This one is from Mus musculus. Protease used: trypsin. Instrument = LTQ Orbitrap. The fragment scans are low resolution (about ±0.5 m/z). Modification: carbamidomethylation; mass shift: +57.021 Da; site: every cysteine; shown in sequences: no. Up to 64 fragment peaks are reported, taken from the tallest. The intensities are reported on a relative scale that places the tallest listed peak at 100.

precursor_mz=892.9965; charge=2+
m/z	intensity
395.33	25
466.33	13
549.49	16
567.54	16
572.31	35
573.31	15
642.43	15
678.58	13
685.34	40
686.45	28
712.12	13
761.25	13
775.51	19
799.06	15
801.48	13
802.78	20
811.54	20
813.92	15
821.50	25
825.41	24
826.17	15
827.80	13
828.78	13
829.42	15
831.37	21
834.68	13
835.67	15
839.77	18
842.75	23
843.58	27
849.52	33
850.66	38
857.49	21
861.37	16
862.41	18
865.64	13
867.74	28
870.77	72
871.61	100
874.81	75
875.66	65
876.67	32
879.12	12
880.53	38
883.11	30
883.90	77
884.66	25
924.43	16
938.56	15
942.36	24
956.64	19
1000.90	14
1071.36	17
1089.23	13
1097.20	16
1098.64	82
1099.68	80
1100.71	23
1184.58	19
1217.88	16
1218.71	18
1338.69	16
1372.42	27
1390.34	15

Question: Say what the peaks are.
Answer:
y3	395.33
y4	466.33
y5	567.54
b8-H2O	811.54
y7-H2O	825.41
b8	829.42
y15^2	842.75
y7	843.58
prec-H2O^2	883.90
b9-H2O	924.43
y8-H2O	938.56
y8	956.64
b11	1218.71
y12	1338.69

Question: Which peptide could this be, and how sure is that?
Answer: TVMDLAVVLFETATLR[Label:13C(6)]
Est. probability: 99%
Other possibilities: none in contention

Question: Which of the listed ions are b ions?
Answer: b8 and b11.

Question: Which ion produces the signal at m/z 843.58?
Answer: m/z: 843.58 | Ion: y7 | Description: the last 7 residues (FETATLR), charge 1+